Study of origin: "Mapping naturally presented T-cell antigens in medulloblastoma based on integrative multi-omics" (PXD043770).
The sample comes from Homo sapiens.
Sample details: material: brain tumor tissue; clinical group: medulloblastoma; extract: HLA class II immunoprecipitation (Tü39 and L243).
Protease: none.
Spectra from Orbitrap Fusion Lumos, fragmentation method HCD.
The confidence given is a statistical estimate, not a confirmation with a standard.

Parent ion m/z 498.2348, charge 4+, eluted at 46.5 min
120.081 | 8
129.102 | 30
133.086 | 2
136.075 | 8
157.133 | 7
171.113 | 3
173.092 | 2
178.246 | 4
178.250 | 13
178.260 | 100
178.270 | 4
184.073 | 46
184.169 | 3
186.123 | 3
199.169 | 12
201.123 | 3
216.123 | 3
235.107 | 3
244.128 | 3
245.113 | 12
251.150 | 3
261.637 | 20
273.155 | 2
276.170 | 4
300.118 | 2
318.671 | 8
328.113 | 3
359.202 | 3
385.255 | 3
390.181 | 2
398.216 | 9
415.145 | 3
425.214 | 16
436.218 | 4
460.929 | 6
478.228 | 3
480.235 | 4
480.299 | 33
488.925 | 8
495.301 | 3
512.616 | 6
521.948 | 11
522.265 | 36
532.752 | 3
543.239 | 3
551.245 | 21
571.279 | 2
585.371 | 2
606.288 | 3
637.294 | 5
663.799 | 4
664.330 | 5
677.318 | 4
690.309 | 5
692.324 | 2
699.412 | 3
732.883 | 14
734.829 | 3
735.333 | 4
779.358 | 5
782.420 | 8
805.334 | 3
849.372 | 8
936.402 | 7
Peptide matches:
#1 SGKYDLDFKSPDDPSRY | very strong, 99%
Mods: none
Formula: C88H128N22O31
Precursor mass error: -0.7 ppm
Intensity explained: 32%
Protein: Alpha-enolase (ENO1, P06733)
Precursor neutral mass: 1988.910 Da
Ions assigned: y3 at 425.214, y4 at 522.265, y4++ at 261.637, y5 at 637.294, y7 at 849.372, y8 at 936.402, y9++ at 532.752, y10++ at 606.288, y11++ at 663.799, b3 at 273.155, b4 at 436.218, b5 at 551.245, b6 at 664.330, b7 at 779.358, b7++ at 390.181, b10++ at 571.279, b12++ at 677.318, b13++ at 734.829, int SPD at 300.118, int PDD at 328.113, int SPDD at 415.145, int DFKS at 478.228, imm(F) at 120.081, imm(Y) at 136.075, b13++ isotope at 735.333